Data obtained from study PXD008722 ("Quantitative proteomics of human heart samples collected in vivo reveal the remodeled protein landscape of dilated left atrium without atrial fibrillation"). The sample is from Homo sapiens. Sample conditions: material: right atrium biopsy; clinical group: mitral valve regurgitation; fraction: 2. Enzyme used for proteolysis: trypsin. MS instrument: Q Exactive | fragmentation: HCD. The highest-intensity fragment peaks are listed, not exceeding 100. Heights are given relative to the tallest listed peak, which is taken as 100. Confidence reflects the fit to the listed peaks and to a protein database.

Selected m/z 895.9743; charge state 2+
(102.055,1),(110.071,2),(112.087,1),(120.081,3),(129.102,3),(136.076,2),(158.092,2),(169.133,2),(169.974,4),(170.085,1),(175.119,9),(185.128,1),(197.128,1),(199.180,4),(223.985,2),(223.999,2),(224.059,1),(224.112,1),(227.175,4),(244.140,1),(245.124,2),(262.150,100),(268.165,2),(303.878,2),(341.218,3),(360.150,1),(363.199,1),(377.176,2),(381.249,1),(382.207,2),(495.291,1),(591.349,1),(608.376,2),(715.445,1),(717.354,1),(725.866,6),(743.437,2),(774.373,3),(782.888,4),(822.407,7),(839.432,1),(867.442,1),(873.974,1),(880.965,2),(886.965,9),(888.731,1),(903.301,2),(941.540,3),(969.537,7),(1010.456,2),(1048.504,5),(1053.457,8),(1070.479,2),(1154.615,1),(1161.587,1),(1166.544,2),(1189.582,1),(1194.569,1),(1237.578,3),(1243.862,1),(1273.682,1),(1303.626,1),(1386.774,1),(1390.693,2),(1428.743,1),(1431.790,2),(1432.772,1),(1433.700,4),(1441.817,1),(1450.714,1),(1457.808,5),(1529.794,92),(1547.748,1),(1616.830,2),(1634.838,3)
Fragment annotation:
ion	m/z
y_1 +R	175.119
y_2 +S	262.150
y_3 +D	377.176
y_7	822.407
y_9 +PE[Cation:Na]	1070.479
y_13++	725.866
y_14++ +N	782.888
y_15++ +L	839.432
b_2 +IL	227.175
b_3 +N	341.218
b_6 +PVA	608.376
b_9 +IPE[Cation:Na]	969.537
b_11 +GQ	1154.615
b_14 +FID	1529.794
b_15 +S	1616.830
y_1-NH3	158.092
y_2-H2O	244.140
y_2-NH3	245.124
y_3-NH3	360.150
y_9-NH3	1053.457
y_10-NH3	1166.544
y_11-NH3	1237.578
y_13-NH3	1433.700
y_13-NH3++	717.354
y_14-NH3	1547.748
y_14-NH3++	774.373
b_6-NH3	591.349
a_2	199.180
a_9	941.540
p-H2O++	886.965
PV-CO internal	169.133
AI internal	185.128
PV internal	197.128
PVA internal	268.165
PVAI internal	381.249
NPVA internal	382.207
Imm-R-NH3	112.087
Imm-F	120.081
Proposed peptides:
- ILNPVAIPEGQFIDSR and a sodium ion in place of a proton (+21.982 Da), position not fixed by the fragments | strong
Precursor neutral mass: 1789.934 Da